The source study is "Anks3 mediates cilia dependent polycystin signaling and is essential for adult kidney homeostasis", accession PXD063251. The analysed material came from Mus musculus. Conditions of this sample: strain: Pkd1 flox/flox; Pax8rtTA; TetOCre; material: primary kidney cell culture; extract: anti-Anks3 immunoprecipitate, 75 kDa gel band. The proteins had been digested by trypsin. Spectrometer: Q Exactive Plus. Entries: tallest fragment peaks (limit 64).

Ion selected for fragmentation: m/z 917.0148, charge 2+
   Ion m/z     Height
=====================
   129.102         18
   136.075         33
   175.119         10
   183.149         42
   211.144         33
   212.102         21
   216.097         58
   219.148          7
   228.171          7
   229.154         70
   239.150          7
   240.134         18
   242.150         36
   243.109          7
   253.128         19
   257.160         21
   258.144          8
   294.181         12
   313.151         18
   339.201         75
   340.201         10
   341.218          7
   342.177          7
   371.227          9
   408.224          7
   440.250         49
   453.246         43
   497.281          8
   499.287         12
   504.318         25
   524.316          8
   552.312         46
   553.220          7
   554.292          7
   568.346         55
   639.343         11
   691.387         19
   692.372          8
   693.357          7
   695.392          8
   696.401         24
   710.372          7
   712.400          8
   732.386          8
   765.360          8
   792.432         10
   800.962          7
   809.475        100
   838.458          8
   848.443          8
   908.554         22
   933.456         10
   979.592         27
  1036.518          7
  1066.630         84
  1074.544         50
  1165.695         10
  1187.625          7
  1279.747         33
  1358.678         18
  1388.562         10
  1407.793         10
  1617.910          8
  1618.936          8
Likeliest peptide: SQPLQNVSAVLQKPNPL
Assignment confidence: 99%
Modified residues: none; Chemical formula: C81H137N23O25; Calculated mass: 1832.0156 Da; Precursor mass error: -0.3 ppm; Matched intensity: 62%; Source protein: Clathrin interactor 1 (Clint1, Q5SUH6); Position in protein: 457-473; Measured neutral mass: 1832.015 Da; Residues whose order the peaks leave open: S1-Q2, V10-L11, P14-N15, P16-L17
Assigned peaks: 1066.630 y10, 339.201 int(QPL), 229.154 y2, 216.097 b2, 568.346 y5, 440.250 y4, 552.312 int(PLQNV), 453.246 int(PLQN), 242.150 int(LQ), 211.144 y2-H2O, 1279.747 y12, 979.592 y9, 696.401 y6, 908.554 y8, 212.102 int(PN), 257.160 int(QK), 240.134 int(VSA-H2O), 313.151 b3, 639.343 int(PLQNVS), 1165.695 y11, 1407.793 y13, 371.227 int(SAVL), 695.392 y13-H2O++, 258.144 int(VSA), 1617.910 y15, 800.962 y15-NH3++, 342.177 int(QNV), 243.109 int(QN), 341.218 int(VLQ), 408.224 b4-H2O, 554.292 b5